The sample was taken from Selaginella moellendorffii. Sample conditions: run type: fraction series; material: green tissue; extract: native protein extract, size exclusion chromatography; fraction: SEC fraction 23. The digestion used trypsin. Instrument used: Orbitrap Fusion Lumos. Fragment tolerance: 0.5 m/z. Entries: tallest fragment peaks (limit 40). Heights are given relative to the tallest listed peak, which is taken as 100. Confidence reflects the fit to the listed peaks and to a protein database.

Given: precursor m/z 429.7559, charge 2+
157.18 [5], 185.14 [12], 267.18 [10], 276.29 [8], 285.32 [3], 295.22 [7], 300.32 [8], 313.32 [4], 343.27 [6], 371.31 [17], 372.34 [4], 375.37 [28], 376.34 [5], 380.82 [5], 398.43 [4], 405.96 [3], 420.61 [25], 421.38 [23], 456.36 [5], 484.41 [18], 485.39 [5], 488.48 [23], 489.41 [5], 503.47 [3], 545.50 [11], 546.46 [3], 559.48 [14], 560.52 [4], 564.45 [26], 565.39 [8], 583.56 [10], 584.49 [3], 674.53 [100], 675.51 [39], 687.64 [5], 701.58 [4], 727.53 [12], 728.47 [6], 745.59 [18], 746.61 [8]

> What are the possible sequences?
IADALVTR, probability 99%

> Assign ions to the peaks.
b(2)+: 185.14
y(2)+: 276.29
b(3)+: 300.32
b(4)+: 371.31
b(4)+ isotope: 372.34
y(3)+: 375.37
y(3)+ isotope: 376.34
a(5)+: 456.36
b(5)+: 484.41
b(5)+ isotope: 485.39
y(4)+: 488.48
y(4)+ isotope: 489.41
y(5)+: 559.48
y(5)+ isotope: 560.52
b(6)+: 583.56
b(6)+ isotope: 584.49
y(6)+: 674.53
y(6)+ isotope: 675.51
y(7)-H2O+: 727.53
y(7)+: 745.59
y(7)+ isotope: 746.61

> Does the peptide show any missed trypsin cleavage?
No site was missed.

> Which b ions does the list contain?
b2, b3, b4, b5 and b6.

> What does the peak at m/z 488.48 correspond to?
Ion: y(4)+. m/z: 488.48. Corresponds to the last 4 residues (LVTR), charge 1+.

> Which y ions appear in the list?
y2, y3, y4, y5, y6 and y7.